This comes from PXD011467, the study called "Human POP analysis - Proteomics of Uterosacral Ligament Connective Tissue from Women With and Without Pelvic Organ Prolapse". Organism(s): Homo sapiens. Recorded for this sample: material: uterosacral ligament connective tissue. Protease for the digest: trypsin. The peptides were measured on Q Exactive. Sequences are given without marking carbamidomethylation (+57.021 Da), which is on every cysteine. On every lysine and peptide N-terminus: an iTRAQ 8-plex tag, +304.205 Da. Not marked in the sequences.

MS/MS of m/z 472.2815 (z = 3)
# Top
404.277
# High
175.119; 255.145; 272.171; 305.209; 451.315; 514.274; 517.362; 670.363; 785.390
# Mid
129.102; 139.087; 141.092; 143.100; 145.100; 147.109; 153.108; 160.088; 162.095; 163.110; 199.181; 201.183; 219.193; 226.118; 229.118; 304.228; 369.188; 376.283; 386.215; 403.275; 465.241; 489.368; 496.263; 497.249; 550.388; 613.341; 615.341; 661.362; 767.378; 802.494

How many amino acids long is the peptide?
A total of 10 residues.

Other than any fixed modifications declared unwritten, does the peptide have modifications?
No modifications to list.

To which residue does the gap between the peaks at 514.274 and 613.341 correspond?
Difference 99.067, in line with valine (V) (residue mass 99.068).

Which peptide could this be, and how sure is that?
{"VLLDGVQNPR": "confident, 99%"}

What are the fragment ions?
404.28 = b1; 517.36 = b2; 514.27 = y4; 670.36 = y6; 785.39 = y7; 255.15 = y2-NH3; 272.17 = y2; 175.12 = y1; 376.28 = a1; 386.22 = y3; 369.19 = y3-NH3; 497.25 = y4-NH3; 489.37 = a2; 802.49 = b5; 496.26 = y4-H2O; 229.12 = int. LD; 613.34 = y5; 767.38 = y7-H2O